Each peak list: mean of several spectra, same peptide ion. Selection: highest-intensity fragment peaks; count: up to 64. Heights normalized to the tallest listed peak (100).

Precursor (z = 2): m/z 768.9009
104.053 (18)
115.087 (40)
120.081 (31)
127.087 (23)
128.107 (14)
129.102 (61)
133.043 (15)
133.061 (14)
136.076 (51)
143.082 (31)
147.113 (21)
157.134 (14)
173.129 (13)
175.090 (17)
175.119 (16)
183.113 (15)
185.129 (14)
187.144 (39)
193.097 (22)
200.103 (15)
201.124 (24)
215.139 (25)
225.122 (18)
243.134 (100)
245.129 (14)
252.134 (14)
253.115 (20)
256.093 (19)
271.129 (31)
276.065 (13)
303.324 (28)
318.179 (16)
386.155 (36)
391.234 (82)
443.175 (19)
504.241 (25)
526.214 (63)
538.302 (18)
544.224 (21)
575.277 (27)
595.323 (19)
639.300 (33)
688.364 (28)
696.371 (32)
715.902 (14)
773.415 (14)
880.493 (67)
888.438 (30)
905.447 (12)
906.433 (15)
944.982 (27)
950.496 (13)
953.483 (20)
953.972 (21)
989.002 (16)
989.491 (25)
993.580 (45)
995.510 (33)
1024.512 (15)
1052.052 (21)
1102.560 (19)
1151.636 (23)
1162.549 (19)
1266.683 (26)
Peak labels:
120.081	imm(F)
129.102	y1-H2O
147.113	y1
157.134	int(LA-CO)
185.129	int(LA)
187.144	int(TI-CO)
215.139	int(TI)
243.134	a2
245.129	int(FP)
253.115	b2-H2O
271.129	b2
386.155	b3
391.234	y3
443.175	b4
526.214	b5-H2O
538.302	y4
544.224	b5
595.323	y5
639.300	b6-H2O
696.371	y6
880.493	y8
993.580	y9
1151.636	y11
1266.683	y12
Peptide: [Acetyl]-DLDGTILATGFPFK
How sure: 99%
Mods: acetylation on the N-terminus
Share of listed intensity explained: 51%

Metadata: Organism: Escherichia coli. The experiment used HCD for fragmentation.